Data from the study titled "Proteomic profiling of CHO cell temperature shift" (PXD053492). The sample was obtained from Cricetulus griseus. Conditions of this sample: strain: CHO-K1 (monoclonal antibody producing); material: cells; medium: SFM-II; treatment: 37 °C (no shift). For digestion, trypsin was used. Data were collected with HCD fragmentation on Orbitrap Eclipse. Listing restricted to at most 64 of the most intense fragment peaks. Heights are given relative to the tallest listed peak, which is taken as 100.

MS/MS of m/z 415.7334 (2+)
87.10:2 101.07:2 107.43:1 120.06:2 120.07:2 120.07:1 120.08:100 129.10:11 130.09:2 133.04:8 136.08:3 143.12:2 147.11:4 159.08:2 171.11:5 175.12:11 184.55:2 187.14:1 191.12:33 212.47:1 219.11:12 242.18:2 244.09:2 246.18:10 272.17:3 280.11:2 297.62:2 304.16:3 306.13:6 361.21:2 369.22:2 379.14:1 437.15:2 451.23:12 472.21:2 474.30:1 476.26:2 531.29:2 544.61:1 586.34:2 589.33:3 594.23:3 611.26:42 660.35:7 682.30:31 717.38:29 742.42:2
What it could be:
1. LGGELDVK, 0.99
Calculated monoisotopic mass: 829.4545 Da
Bonds covered: 6 of 7
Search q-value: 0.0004
Neutral mass: 829.452 Da
Interpreted peaks: y1-H2O (129.10); y1-NH3 (130.09); a2 (143.12); y1 (147.11); b2 (171.11); y2 (246.18); y3 (361.21); y4 (474.30); y6 (660.35); y7 (717.38)